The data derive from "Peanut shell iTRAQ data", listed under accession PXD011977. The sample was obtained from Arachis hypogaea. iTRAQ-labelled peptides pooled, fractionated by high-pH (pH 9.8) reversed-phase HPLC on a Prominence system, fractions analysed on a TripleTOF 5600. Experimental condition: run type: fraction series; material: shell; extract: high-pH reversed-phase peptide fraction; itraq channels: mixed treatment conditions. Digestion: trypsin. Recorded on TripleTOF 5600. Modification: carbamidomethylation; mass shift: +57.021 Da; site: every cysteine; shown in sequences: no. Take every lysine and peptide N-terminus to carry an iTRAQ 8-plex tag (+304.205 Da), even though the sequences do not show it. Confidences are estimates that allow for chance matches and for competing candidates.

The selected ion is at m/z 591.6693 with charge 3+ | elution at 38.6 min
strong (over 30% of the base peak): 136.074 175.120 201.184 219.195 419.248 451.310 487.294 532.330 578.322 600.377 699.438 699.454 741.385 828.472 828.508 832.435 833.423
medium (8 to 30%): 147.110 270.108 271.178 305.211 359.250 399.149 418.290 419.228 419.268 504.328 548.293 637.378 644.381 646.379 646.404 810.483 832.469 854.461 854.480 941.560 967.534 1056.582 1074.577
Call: NLNADIEVLQAIR (almost certain)
Error: -13.4 ppm
Intensity explained: 49%
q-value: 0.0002
Order not fixed by the main ion series: A4-D5, Q10-I12
Labelled peaks: 419.248 [b1]; 832.435 [b5]; 828.508 [y7]; 487.294 [y4]; 600.377 [y5]; 699.454 [y6]; 175.120 [y1]; 532.330 [b2]; 305.211 [tag ion]; 646.379 [b3]; 810.483 [y7-H2O]; 941.560 [y8]; 1056.582 [b7-H2O]; 271.178 [y2-NH3]; 1074.577 [b7]